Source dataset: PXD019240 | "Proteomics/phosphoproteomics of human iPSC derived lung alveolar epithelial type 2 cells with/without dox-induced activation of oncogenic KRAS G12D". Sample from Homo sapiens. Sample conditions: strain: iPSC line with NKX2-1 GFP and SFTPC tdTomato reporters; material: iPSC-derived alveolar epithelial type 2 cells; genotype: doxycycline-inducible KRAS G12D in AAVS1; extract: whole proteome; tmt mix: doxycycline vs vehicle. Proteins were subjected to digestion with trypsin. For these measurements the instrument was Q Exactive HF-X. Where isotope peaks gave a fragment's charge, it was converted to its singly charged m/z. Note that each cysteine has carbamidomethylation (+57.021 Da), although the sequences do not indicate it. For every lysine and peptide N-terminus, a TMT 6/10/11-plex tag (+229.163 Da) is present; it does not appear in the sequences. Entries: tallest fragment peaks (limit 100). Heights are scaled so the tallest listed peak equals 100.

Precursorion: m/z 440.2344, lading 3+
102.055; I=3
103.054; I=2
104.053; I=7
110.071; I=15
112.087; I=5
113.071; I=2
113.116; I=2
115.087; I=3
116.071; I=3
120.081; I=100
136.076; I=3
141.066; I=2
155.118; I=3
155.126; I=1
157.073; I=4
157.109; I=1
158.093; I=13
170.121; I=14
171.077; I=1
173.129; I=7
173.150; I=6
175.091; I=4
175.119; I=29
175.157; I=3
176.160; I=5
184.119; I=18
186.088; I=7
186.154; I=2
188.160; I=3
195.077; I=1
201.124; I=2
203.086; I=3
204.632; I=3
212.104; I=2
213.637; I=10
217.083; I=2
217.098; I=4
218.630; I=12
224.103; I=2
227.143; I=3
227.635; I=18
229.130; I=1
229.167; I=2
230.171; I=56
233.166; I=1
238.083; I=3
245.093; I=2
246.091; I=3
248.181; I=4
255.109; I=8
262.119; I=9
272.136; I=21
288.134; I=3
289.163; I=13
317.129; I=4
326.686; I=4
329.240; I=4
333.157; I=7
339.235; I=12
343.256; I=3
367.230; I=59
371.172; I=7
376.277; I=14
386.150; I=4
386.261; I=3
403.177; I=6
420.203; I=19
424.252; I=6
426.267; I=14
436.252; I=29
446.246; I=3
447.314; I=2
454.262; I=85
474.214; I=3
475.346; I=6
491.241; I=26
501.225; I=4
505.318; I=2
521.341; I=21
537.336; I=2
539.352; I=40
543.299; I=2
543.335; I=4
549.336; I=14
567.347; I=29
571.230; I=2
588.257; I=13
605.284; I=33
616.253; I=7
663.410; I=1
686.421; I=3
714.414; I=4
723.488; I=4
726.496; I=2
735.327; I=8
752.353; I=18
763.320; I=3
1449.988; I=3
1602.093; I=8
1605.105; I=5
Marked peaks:
m/z 175.12: y1
m/z 289.16: y2
m/z 420.20: y3
m/z 491.24: y4
m/z 605.28: y5
m/z 752.35: y6
m/z 367.23: b1
m/z 184.12: b1^2
m/z 454.26: b2
m/z 227.64: b2^2
m/z 567.35: b3
m/z 714.41: b4
m/z 157.11: y1-18
m/z 158.09: y1-17
m/z 272.14: y2-17
m/z 403.18: y3-17
m/z 474.21: y4-17
m/z 588.26: y5-17
m/z 735.33: y6-17
m/z 436.25: b2-18
m/z 218.63: b2-18^2
m/z 549.34: b3-18
m/z 339.24: a1
m/z 426.27: a2
m/z 539.35: a3
m/z 686.42: a4
m/z 173.13: internal-SL-28
m/z 175.09: internal-AM-28
m/z 186.09: internal-NA
m/z 201.12: internal-SL
m/z 203.09: internal-AM
m/z 246.09: internal-MN
m/z 262.12: internal-FN
m/z 317.13: internal-NAM
m/z 333.16: internal-FNA
m/z 104.05: immonium M
m/z 110.07: immonium H
m/z 112.09: immonium R-17
m/z 120.08: immonium F
m/z 230.17: tag ion
Candidate peptides:
1. HSLFNAMNR: 99%
Calculated monoisotopic mass: 1317.6815 Da
Error: -0.1 ppm
Bond coverage: 8 of 8
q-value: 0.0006
Protein: Mid1-interacting protein 1 (MID1IP1, Q9NPA3)
Position in protein: 12-20
Taxon: Homo sapiens